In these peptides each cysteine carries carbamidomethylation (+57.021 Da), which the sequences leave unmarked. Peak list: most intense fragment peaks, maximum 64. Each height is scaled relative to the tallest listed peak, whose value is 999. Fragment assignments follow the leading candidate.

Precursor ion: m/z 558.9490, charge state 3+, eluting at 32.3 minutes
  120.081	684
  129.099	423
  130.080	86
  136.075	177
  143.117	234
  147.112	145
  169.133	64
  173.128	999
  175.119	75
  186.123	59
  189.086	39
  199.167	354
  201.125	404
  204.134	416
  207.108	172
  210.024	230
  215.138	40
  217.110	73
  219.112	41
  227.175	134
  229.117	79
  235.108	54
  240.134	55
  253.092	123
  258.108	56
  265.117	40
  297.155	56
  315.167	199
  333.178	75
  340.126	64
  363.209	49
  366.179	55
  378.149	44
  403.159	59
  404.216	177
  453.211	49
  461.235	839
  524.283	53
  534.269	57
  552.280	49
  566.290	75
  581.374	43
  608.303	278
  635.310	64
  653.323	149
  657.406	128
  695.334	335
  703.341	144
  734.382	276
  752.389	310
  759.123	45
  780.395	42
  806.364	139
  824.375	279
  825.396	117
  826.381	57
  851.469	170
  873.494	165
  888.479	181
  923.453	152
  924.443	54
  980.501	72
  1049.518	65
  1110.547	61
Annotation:
y1 +K 147.11
y2 +G 204.13
y3 +E 333.18
y4 +A 404.22
y5 +G 461.24
y6 +F 608.30
y7 +S 695.33
y8 +E 824.38
y9 +V 923.45
b2 +SL 201.13
b5 +IDH 566.29
b6 +S 653.32
b7 +V 752.39
b8 +V 851.47
b9 +E 980.50
b10 2+ +S 534.27
y2-H2O 186.12
y3-H2O 315.17
y8-H2O 806.36
b6-H2O 635.31
b7-H2O 734.38
b10-H2O 1049.52
a2 173.13
int. LI 227.18
int. ID 229.12
int. SF 235.11
int. DH 253.09
int. GAE 258.11
int. DHS 340.13
int. IDH 366.18
int. IDHS 453.21
imm. F 120.08
Plausible peptides: {"SLIDHSVVESFGAEGK": "99%"}
Mods: none; Theoretical neutral mass: 1673.8261 Da; Precursor mass error: -0.5 ppm; Backbone bonds with an ion: 12 of 15; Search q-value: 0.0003; Neutral mass: 1673.825 Da; Residues whose order the peaks leave open: S1-L2, I3-H5

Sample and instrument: The specimen is from Musa AAB Group. Recorded for this sample: material: fruit pulp; extract: phenol extraction, ammonium acetate precipitation, tryptic digest. The digesting enzyme was trypsin. The peptides were measured on Q Exactive.